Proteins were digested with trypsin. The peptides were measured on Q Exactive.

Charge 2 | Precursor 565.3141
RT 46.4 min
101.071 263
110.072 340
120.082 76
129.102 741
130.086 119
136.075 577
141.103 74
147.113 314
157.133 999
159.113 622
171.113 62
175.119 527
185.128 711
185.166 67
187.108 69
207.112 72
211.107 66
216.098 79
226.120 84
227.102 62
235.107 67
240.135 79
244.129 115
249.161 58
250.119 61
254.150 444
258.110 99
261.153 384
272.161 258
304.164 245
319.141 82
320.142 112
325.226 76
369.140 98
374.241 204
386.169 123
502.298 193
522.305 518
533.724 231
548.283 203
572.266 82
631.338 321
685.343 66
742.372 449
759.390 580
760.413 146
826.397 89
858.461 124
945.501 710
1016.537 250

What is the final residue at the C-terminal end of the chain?
Residue: lysine (K).

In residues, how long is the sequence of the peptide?
Its length is 10 residues.

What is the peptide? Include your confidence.
LASVQEQINK
Estimated confidence: near certain
Not ruled out: none found

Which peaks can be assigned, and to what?
101.071 is imm(Q) | 129.102 is y1-H2O | 130.086 is y1-NH3 | 147.113 is y1 | 157.133 is a2 | 159.113 is internal-SV-CO | 185.128 is b2 | 187.108 is internal-SV | 244.129 is y2-NH3 | 254.150 is b3-H2O | 258.110 is internal-QE | 261.153 is y2 | 272.161 is b3 | 374.241 is y3 | 386.169 is internal-QEQ | 502.298 is y4 | 631.338 is y5 | 742.372 is y6-NH3 | 858.461 is y7 | 945.501 is y8 | 1016.537 is y9

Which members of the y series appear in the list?
y1, y2, y3, y4, y5, y7, y8 and y9.